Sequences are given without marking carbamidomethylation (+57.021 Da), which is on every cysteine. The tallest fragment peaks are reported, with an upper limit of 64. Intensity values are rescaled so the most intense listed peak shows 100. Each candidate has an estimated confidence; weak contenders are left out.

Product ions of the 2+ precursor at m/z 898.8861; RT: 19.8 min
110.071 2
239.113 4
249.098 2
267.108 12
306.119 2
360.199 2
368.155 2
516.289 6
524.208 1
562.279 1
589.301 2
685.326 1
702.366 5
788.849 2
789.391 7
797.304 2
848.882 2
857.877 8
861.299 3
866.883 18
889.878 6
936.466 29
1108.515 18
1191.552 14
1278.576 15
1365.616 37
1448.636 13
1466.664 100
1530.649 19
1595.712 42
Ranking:
  HETSSM(ox)GDFSWGVANR [99%]
Modified residues: oxidation on M6; Error: -0.4 ppm; Matched intensity: 92%; Backbone bonds with an ion: 8 of 15; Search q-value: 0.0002; Protein: Glutamine synthetase (PPAR00522_LOCUS9439, A0A7S0YJ23); Residues: 325-340; Measured neutral mass: 1795.758 Da
Identified fragments:
110.071 2 imm(H)
239.113 4 a2
249.098 2 b2-18
267.108 12 b2
306.119 2 none
360.199 2 y3
368.155 2 b3
516.289 6 y5
524.208 1 b5-18
562.279 1 none
589.301 2 none
685.326 1 none
702.366 5 y6
788.849 2 none
789.391 7 y7
797.304 2 b8-64
848.882 2 none
857.877 8 none
861.299 3 b8
866.883 18 precursor-64^2
889.878 6 precursor-18^2
936.466 29 y8
1108.515 18 y10
1191.552 14 y11-64
1278.576 15 y12-64
1365.616 37 y13-64
1448.636 13 none
1466.664 100 y14-64
1530.649 19 y14
1595.712 42 y15-64

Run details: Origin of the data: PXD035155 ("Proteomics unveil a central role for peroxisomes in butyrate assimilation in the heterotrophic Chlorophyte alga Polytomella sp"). Organism of origin: Polytomella sp. SAG 198.80. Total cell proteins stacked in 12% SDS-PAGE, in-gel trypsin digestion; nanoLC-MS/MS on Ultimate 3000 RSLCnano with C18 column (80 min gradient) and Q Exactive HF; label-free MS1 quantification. Sample details: strain: SAG 198.80; material: cells; medium: HBP medium with butyrate (1 gC/L); time: exponential growth phase. The digestion used trypsin. For these measurements the instrument was Q Exactive HF.